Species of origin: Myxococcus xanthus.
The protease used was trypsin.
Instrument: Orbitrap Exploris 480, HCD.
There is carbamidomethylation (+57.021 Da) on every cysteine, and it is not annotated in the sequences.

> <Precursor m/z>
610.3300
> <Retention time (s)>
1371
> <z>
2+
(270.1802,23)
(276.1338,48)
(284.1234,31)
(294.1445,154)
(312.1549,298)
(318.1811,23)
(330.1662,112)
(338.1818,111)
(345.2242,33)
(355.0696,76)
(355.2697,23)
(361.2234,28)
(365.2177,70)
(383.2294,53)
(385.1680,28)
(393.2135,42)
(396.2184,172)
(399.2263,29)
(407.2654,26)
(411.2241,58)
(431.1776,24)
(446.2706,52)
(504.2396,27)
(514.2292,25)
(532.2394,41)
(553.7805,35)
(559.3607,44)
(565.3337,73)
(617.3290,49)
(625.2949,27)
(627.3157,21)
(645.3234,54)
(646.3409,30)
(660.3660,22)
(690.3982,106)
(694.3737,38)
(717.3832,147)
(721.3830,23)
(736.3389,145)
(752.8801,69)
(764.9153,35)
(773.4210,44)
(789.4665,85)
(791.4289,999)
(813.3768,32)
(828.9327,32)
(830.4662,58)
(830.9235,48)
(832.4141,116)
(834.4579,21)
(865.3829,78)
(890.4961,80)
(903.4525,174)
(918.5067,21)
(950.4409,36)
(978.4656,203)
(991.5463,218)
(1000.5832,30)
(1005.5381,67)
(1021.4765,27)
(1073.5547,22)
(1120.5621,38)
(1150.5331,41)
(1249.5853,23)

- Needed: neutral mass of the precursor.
  1218.645 Da, where the mass equals 2 times (m/z − 1.00728).

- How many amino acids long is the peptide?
  11 residues.

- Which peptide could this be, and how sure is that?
  EVTVPEGTFLK
Reliability: firm, 99%

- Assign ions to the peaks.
  y3 (407.27) | y5 (565.33) | y6 (694.37) | y7 (791.43) | y7(2+) (396.22) | y8 (890.50) | y9 (991.55) | b3 (330.17) | b10 (1073.55) | y7-H2O (773.42) | b3-H2O (312.15) | b4-H2O (411.22) | int PEG (284.12) | int PEGTF (532.24) | int PEGTFL (645.32)

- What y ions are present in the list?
  y3, y5, y6, y7, y8 and y9.

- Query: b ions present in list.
  b3 and b10.

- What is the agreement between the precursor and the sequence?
  The calculated m/z comes out at 610.3321, for an error of -3.4 ppm.